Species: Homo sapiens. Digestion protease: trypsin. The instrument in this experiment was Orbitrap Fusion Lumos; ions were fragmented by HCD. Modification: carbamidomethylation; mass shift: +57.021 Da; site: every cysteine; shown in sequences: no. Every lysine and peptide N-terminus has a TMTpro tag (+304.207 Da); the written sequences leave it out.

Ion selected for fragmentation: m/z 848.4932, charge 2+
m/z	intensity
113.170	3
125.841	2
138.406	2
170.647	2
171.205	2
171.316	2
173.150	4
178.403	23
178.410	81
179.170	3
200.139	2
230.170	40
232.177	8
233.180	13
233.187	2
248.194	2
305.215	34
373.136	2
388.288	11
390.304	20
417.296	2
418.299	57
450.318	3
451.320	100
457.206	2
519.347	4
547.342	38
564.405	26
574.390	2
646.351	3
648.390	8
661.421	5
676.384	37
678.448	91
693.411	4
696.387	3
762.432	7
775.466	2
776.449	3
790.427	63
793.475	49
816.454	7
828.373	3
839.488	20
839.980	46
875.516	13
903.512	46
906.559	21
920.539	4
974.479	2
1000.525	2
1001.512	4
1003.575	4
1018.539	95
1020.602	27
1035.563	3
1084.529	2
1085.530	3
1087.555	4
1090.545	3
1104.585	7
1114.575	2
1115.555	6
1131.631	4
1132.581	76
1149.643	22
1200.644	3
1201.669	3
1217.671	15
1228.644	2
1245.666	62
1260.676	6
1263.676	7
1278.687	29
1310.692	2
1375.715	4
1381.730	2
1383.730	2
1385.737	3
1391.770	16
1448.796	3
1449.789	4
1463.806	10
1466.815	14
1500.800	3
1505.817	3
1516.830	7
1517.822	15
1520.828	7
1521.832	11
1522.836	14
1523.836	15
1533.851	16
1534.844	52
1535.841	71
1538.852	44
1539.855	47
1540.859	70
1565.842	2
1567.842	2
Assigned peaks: 305.215: whole tag, 373.136: internal-EEN, 390.304: a1, 418.299: b1, 451.320: y1, 457.206: internal-NIDN, 519.347: a2, 547.342: b2, 564.405: y2, 648.390: a3, 661.421: y3-17, 676.384: b3, 678.448: y3, 762.432: a4, 775.466: y4-18, 776.449: y4-17, 790.427: b4, 793.475: y4, 839.488: prec-18^2, 839.980: prec-17^2, 875.516: a5, 903.512: b5, 906.559: y5, 1000.525: b6-18, 1001.512: b6-17, 1003.575: y6-17, 1018.539: b6, 1020.602: y6, 1104.585: a7, 1114.575: b7-18, 1115.555: b7-17, 1131.631: y7-18, 1132.581: b7, 1149.643: y7, 1217.671: a8, 1228.644: b8-17, 1245.666: b8, 1260.676: y8-18, 1278.687: y8
What it could be:
* LEENIDNIK (very strong)
Mods: only the fixed ones
Calculated monoisotopic mass: 1694.9700 Da
Precursor mass error: +1.1 ppm
Explained intensity: 60%
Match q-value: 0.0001
Protein match: DNA repair protein RAD50 (RAD50, Q92878)
Position in protein: 1060-1068
Neutral mass: 1694.972 Da